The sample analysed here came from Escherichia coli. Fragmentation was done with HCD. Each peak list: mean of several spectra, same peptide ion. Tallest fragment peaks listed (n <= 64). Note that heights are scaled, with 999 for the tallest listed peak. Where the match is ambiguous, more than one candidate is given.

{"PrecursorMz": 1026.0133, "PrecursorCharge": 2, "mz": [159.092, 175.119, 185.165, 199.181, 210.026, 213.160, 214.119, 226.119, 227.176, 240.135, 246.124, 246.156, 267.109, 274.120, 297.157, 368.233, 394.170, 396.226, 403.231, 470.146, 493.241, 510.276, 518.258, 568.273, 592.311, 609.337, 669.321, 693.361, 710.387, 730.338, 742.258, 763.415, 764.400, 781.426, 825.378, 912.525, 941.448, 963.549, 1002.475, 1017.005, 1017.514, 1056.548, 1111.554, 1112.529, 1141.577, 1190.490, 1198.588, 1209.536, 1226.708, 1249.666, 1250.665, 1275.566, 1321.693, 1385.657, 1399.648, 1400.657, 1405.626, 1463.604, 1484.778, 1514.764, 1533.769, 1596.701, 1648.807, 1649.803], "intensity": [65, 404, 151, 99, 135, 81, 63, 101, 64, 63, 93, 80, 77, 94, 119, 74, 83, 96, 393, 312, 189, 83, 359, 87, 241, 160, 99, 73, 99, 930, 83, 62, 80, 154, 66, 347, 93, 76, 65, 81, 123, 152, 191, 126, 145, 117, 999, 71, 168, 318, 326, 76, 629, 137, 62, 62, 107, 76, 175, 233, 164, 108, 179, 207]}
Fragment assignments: {"175.119": "y1", "199.181": "a2", "214.119": "internal GGV", "227.176": "b2", "403.231": "y3", "518.258": "y4", "730.338": "y6", "1017.005": "prec-H2O++", "1017.514": "prec-H2O++ isotope", "1275.566": "y11-NH3", "1321.693": "b13", "1533.769": "b15", "1648.807": "b16", "1649.803": "b16 isotope"}
Match: LLYGGGVVYGARDPDDVER (prob. 90%)
Modified residues: none; Chemical formula: C90H139N25O30; Calculated monoisotopic mass: 2050.0120 Da; Explained intensity: 34%; Protein match: Gamma-glutamylputrescine oxidoreductase (puuB, P37906); Organism: Escherichia coli